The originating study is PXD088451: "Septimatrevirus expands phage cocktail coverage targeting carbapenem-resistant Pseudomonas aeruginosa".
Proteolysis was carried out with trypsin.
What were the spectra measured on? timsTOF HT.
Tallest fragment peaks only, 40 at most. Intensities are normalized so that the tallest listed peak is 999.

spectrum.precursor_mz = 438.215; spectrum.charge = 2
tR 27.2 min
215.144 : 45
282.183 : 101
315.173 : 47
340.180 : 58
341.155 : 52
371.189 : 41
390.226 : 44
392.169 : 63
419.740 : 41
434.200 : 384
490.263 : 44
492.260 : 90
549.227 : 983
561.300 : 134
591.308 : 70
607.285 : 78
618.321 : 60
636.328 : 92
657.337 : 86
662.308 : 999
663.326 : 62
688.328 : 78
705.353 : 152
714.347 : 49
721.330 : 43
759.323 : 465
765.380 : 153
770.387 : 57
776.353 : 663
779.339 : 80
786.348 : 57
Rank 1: VNLDSDGR - 98%
Modified residues: none
Formula: C34H58N12O15
Calculated monoisotopic mass: 874.4145 Da
Cleavages seen: 4 of 7
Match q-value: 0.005
Precursor neutral mass: 874.415 Da
Peak labels:
215.144 : 45 (unknown)
282.183 : 101 (unknown)
315.173 : 47 (unknown)
340.180 : 58 (unknown)
341.155 : 52 (unknown)
371.189 : 41 (unknown)
390.226 : 44 (unknown)
392.169 : 63 (unknown)
419.740 : 41 (unknown)
434.200 : 384 (y4)
490.263 : 44 (unknown)
492.260 : 90 (unknown)
549.227 : 983 (y5)
561.300 : 134 (unknown)
591.308 : 70 (unknown)
607.285 : 78 (unknown)
618.321 : 60 (unknown)
636.328 : 92 (unknown)
657.337 : 86 (unknown)
662.308 : 999 (y6)
663.326 : 62 (unknown)
688.328 : 78 (unknown)
705.353 : 152 (unknown)
714.347 : 49 (unknown)
721.330 : 43 (unknown)
759.323 : 465 (y7-17)
765.380 : 153 (unknown)
770.387 : 57 (unknown)
776.353 : 663 (y7)
779.339 : 80 (unknown)
786.348 : 57 (unknown)